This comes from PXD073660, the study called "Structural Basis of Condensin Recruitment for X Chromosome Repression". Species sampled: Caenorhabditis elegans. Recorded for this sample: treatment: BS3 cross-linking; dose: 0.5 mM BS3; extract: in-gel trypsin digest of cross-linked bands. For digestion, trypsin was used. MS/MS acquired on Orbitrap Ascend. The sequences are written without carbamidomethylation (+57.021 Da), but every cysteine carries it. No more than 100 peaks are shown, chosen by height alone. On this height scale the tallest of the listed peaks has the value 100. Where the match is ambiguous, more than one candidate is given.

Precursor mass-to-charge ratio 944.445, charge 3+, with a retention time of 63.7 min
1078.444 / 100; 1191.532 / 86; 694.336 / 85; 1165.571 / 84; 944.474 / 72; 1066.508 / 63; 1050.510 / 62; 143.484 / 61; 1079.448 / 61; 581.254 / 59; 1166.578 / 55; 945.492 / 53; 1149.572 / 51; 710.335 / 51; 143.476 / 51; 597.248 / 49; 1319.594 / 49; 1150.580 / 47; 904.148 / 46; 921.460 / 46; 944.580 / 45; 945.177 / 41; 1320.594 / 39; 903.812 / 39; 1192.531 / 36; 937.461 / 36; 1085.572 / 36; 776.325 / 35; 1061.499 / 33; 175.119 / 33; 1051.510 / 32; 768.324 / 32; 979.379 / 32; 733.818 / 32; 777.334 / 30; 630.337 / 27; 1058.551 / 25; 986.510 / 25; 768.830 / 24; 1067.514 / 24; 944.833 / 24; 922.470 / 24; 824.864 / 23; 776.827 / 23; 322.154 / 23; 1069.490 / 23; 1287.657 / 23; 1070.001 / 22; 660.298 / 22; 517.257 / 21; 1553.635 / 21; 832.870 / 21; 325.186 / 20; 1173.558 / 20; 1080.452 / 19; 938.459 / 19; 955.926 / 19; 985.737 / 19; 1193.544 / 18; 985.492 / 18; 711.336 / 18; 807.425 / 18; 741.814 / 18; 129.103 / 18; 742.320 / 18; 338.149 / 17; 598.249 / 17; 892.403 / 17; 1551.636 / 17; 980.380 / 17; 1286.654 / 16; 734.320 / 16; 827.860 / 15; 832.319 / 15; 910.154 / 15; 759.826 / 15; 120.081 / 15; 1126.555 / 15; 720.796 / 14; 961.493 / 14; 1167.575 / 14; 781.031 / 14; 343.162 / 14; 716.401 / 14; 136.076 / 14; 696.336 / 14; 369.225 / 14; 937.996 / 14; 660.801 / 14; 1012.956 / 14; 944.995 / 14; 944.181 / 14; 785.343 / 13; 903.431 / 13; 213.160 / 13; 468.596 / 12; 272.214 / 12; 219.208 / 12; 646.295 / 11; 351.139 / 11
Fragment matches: 120.081: imm F; 136.076: imm Y; 175.119: y1+; 213.160: VL internal; 322.154: y2+; 343.162: VEN internal; 517.257: y4-CH4SO+; 581.254: y4+; 630.337: y5-CH4SO+; 660.298: b11++; 660.801: b11++ isotope; 694.336: y5+; 741.814: b12++; 742.320: b12++ isotope; 776.325: b13-H2O++; 776.827: b13-H2O++ isotope; 777.334: b13-H2O++ 2nd isotope; 785.343: b13++; 807.425: y6+; 832.319: b7+; 832.870: b14-H2O++; 921.460: y7+; 922.470: y7+ isotope; 955.926: b16++; 979.379: b8+; 980.380: b8+ isotope; 986.510: y8-CH4SO+; 1012.956: b17++; 1050.510: y8+; 1051.510: y8+ isotope; 1069.490: b18++; 1070.001: b18++ isotope; 1078.444: b9+; 1079.448: b9+ isotope; 1080.452: b9+ 2nd isotope; 1085.572: y9-CH4SO+; 1149.572: y9+; 1150.580: y9+ isotope; 1191.532: b10+; 1192.531: b10+ isotope; 1193.544: b10+ 2nd isotope; 1319.594: b11+; 1320.594: b11+ isotope; 1551.636: b13-H2O+
Plausible peptides:
* ADYEDHTFVLQM[+31.9898]SIVENIICVM[+15.9949]R, 0.90
Modifications: dioxidation on M12 and oxidation on M22; Calculated monoisotopic mass: 2830.2976 Da; Source protein: Condensin complex subunit capg-1 (capg-1, G5EFJ4); Location: 561-583; Organism: Caenorhabditis elegans; Observed mass: 2830.313 Da; Order taken from the database: A1-T7, C20-V21